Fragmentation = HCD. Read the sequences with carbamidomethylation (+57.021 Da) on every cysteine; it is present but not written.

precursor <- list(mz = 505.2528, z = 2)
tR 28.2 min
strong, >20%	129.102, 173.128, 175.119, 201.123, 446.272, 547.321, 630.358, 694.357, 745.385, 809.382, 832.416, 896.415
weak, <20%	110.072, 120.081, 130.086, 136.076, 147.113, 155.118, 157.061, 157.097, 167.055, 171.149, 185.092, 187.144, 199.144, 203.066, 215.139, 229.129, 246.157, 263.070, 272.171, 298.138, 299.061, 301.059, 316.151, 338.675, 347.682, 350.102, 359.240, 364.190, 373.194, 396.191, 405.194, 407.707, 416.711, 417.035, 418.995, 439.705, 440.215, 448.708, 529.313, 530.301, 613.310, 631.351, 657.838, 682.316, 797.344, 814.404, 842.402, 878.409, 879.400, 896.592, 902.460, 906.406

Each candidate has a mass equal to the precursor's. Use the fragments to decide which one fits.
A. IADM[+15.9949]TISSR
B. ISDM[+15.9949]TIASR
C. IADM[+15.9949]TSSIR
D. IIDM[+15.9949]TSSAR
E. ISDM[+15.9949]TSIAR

E: ISDM[+15.9949]TSIAR.

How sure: 0.99
Ions assigned:
y1 175.119
y2 246.157
y3 359.240
y4 446.272
y5 547.321
y6 694.357
y6 2+ 347.682
y7 809.382
y7 2+ 405.194
y8 896.415
y8 2+ 448.708
b2 201.123
b3 316.151
y2-NH3 229.129
y5-H2O 529.313
y6-CH4SO 630.358
y6-H2O 2+ 338.675
y7-CH4SO 745.385
y7-CH4SO 2+ 373.194
y7-H2O 2+ 396.191
y8-CH4SO 832.416
y8-H2O 878.409
y8-CH4SO 2+ 416.711
y8-H2O 2+ 439.705
b3-H2O 298.138
a2 173.128
int SD 203.066
int DM[+15.9949] 263.070
int SDM[+15.9949] 350.102